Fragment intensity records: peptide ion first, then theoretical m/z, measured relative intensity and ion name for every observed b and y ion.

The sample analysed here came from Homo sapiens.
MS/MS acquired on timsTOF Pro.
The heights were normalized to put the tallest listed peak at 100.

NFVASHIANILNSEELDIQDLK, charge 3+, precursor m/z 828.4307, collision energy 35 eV
375.224  80.3 "y3"
432.224  45.7 "b4"
503.282  77.9 "y4"
534.285  97.7 "b10^2"
590.827  97.7 "b11^2"
595.301  99.2 "y10^2"
616.366  73.2 "y5"
647.849  58.3 "b12^2"
652.322  82.7 "y11^2"
708.864  92.9 "y12^2"
731.393  50.4 "y6"
769.399  43.3 "b7"
840.436  44.9 "b8"
844.477  44.9 "y7"
934.463  39.4 "b17^2"
954.479  100.0 "b9"
973.520  60.6 "y8"
1067.563  52.7 "b10"
1102.563  8.7 "y9"
1111.587  63.8 "y20^2"
1189.595  44.9 "y10"
1303.638  35.4 "y11"

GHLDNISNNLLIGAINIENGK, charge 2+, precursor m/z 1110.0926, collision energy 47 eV
537.242  20.3 "b5"
650.326  100.0 "b6"
737.358  56.4 "b7"
915.489  54.9 "y9"
1028.573  45.1 "y10"
1141.658  71.4 "y11"
1191.612  37.6 "b11"
1304.696  47.4 "b12"
1368.785  51.1 "y13"

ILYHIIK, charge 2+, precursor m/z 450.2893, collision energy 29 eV
260.197  21.1 "y2"
373.281  14.0 "y3"
510.340  27.8 "y4"
527.298  94.1 "b4"
640.382  70.5 "b5"
673.403  100.0 "y5"
753.466  12.8 "b6"
786.487  74.0 "y6"

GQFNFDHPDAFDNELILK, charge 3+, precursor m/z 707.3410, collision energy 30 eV
260.197  47.5 "y2"
472.206  65.2 "b8^2"
486.365  54.6 "y4"
496.277  60.3 "y8^2"
594.267  75.9 "b5"
637.835  89.4 "y11^2"
729.451  63.8 "y6"
837.412  100.0 "y14^2"
894.434  58.9 "y15^2"
967.968  55.3 "y16^2"
991.546  24.8 "y8"
1062.583  37.6 "y9"
1177.610  42.6 "y10"

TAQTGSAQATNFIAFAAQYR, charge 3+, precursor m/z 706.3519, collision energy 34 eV
537.278  81.0 "y4"
546.252  59.5 "b6"
608.315  61.1 "y5"
745.348  55.4 "b8"
755.383  66.9 "y6"
826.421  38.8 "y7"
939.505  100.0 "y8"

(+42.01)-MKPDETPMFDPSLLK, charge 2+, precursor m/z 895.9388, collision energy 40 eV
514.233  97.2 "b4"
557.366  57.6 "y5"
1047.554  51.9 "y9"
1119.485  29.2 "b9"
1148.602  57.6 "y10"
1234.512  51.9 "b10"
1277.645  52.8 "y11"
1489.724  100.0 "y13"

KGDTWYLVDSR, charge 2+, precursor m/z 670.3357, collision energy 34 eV
262.151  100.0 "y2"
588.278  51.1 "b5"
589.330  59.7 "y5"
751.341  88.5 "b6"
752.394  53.2 "y6"
864.425  47.5 "b7"
938.473  13.0 "y7"
1078.520  42.5 "b9"
1154.548  14.4 "y9"
1211.569  40.3 "y10"

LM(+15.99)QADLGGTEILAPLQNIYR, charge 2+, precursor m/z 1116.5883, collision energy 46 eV
451.266  19.4 "y3"
460.222  70.2 "b4"
565.309  64.5 "y4"
575.249  32.3 "b5"
688.333  61.3 "b6"
693.368  75.8 "y5"
745.355  75.0 "b7"
802.376  69.3 "b8"
903.424  64.5 "b9"
903.505  96.8 "y7"
974.542  89.5 "y8"
1032.467  91.1 "b10"
1087.626  55.7 "y9"
1145.551  38.7 "b11"
1200.710  54.1 "y10"
1258.635  76.6 "b12"
1329.672  100.0 "b13"
1329.753  37.1 "y11"
1544.843  75.0 "y14"

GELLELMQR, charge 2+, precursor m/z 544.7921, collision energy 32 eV
300.155  45.1 "b3"
434.218  48.8 "y3"
547.302  39.5 "y4"
676.345  100.0 "y5"
789.429  54.3 "y6"
902.513  12.3 "y7"

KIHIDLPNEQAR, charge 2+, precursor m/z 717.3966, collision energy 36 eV
246.156  86.4 "y2"
374.215  39.9 "y3"
379.245  50.5 "b3"
492.329  95.5 "b4"
607.356  62.1 "b5"
714.353  41.9 "y6"
720.440  29.8 "b6"
827.437  36.9 "y7"
942.464  100.0 "y8"
1055.548  20.7 "y9"
1192.607  19.7 "y10"

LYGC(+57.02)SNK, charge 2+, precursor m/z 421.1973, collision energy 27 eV
261.156  60.1 "y2"
348.188  42.6 "y3"
508.218  36.2 "y4"
565.240  45.8 "y5"
581.239  69.7 "b5"
695.282  49.5 "b6"
728.303  100.0 "y6"

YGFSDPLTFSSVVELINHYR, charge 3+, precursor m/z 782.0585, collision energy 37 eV
408.230  40.2 "y6^2"
455.193  17.2 "b4"
570.219  33.7 "b5"
702.368  41.0 "y5"
732.386  29.9 "y12^2"
782.910  100.0 "y13^2"
815.452  18.4 "y6"
887.978  29.9 "y15^2"
944.495  27.6 "y7"
945.491  23.8 "y16^2"
989.007  59.8 "y17^2"
1043.563  38.3 "y8"
1062.542  29.1 "y18^2"
1091.052  18.8 "y19^2"
1229.664  13.8 "y10"
1316.696  24.5 "y11"
1463.764  33.3 "y12"

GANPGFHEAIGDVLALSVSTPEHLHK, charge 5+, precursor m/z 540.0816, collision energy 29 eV
380.709  100.0 "y6^2"
397.256  79.8 "y3"
431.233  29.8 "y7^2"
534.315  63.7 "y4"
624.341  57.3 "y11^2"
760.410  62.9 "y6"
861.458  50.0 "y7"
881.390  47.6 "b9"
948.490  54.1 "y8"
1008.542  24.2 "y19^2"
1265.591  46.0 "b13"

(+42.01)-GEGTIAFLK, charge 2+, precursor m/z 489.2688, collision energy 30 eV
260.197  48.7 "y2"
387.151  39.3 "b4"
407.265  100.0 "y3"
478.302  88.0 "y4"
591.386  89.4 "y5"
718.341  81.3 "b7"